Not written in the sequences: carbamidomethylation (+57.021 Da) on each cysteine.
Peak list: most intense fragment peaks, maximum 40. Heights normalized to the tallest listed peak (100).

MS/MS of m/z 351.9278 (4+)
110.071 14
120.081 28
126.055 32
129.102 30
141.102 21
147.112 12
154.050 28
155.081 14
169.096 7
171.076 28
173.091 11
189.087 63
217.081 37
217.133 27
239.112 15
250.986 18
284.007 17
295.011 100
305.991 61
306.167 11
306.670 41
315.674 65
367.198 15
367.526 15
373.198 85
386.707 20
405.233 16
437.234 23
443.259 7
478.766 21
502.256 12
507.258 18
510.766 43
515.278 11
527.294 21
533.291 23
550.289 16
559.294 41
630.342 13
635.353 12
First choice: SEAPFTHKVNM[Oxidation]K (confidence 0.99)
Modified residues: oxidation on M11 | Chemical formula: C61H97N17O19S | Error: -3.3 ppm | Bond coverage: 8 of 11 | Protein: Nexilin (NEXN, Q0ZGT2) | Position in protein: 503-514 | Measured neutral mass: 1403.682 Da
What each peak is:
  110.071 immonium H
  120.081 immonium F
  129.102 y1-H2O
  147.112 y1
  189.087 a2
  217.081 b2
  373.198 y9+++
  386.707 y6++
  405.233 y7-CH4SO++
  437.234 y7++
  443.259 y4-CH4SO
  478.766 y8-CH4SO++
  502.256 y8-NH3++
  507.258 y4
  510.766 y8++
  527.294 y9-CH4SO++
  550.289 y9-H2O++
  559.294 y9++
  635.353 y5

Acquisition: The sample originates from Homo sapiens. The proteins underwent trypsin digestion. MS/MS fragmentation: HCD.